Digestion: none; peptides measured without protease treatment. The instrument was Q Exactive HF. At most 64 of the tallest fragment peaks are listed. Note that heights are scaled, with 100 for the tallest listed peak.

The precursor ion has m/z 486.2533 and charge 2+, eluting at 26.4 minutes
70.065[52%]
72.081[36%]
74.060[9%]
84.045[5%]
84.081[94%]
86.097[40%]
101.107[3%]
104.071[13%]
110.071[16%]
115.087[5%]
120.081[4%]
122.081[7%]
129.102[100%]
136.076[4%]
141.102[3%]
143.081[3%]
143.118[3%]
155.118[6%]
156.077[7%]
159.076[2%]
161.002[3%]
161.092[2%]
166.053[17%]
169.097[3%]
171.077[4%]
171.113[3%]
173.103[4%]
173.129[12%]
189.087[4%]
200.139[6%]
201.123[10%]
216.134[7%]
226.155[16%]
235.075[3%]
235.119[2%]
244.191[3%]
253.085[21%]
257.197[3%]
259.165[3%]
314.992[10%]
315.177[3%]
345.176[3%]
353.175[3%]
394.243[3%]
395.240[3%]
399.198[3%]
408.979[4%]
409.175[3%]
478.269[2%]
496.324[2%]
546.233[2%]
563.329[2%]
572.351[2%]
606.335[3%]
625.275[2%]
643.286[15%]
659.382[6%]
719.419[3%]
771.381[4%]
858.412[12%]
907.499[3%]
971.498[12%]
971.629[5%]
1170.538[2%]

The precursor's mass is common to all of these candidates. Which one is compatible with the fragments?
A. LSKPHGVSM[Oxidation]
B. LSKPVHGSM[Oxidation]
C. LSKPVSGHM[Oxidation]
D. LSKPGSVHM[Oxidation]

Choice A (LSKPHGVSM[Oxidation]). b and y ion matches: 10 for A, 8 for B, 6 for C and 6 for D.

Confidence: 99%
Marked peaks: Imm-P = 70.065; Imm-V = 72.081; Imm-K-NH3 = 84.081; Imm-L/I = 86.097; Imm-K = 101.107; Imm-H = 110.071; y1 = 166.053; a2 = 173.129; y2-CH4SO = 189.087; b2 = 201.123; y2-H2O = 235.075; y2 = 253.085; y4-CH4SO = 345.176; y4 = 409.175; y5 = 546.233; b5 = 563.329; y6-H2O = 625.275; y6 = 643.286; b7 = 719.419; y7 = 771.381; y8 = 858.412; prec = 971.498